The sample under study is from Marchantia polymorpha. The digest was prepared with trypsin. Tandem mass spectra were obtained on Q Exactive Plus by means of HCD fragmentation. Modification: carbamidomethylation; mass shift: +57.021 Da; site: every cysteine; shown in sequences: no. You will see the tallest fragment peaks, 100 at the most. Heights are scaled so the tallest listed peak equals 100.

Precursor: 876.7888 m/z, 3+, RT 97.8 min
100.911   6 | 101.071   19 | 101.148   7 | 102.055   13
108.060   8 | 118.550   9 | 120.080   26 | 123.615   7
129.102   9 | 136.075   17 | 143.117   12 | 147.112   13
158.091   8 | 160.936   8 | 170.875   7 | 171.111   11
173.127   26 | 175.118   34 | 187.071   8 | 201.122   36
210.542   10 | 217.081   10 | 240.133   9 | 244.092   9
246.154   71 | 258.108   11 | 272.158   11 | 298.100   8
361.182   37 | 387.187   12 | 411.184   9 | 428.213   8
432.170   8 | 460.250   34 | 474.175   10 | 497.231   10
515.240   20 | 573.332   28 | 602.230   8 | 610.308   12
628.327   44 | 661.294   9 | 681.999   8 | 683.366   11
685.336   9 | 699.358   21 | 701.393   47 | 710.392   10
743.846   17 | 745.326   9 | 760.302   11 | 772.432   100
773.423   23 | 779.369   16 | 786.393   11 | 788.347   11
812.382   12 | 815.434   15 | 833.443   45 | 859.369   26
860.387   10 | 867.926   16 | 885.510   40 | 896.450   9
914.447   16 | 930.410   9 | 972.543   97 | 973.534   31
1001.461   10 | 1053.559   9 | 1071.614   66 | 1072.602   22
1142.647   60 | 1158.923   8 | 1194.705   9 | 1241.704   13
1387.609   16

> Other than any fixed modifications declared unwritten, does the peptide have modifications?
No.

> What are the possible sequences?
SLADQIASGASEEQVAVSLAQIVDAR
Chance of being right: 0.99
Other possibilities: none close

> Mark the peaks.
101.071 -> Q immonium, 102.055 -> E immonium, 143.117 -> VA-CO internal, 158.091 -> y1-NH3, 171.111 -> VA internal, 173.127 -> a2, 175.118 -> y1, 187.071 -> AD internal, 201.122 -> b2, 217.081 -> SE internal, 244.092 -> DQ internal, 246.154 -> y2, 258.108 -> EQ internal, 272.158 -> b3, 361.182 -> y3, 387.187 -> b4, 428.213 -> LADQ internal, 460.250 -> y4, 497.231 -> b5-H2O, 515.240 -> b5, 573.332 -> y5, 610.308 -> b6-H2O, 628.327 -> b6, 699.358 -> b7, 701.393 -> y6, 772.432 -> y7, 786.393 -> b8, 885.510 -> y8, 896.450 -> b10-H2O, 914.447 -> b10, 972.543 -> y9, 1071.614 -> y10, 1142.647 -> y11, 1241.704 -> y12, 1387.609 -> b14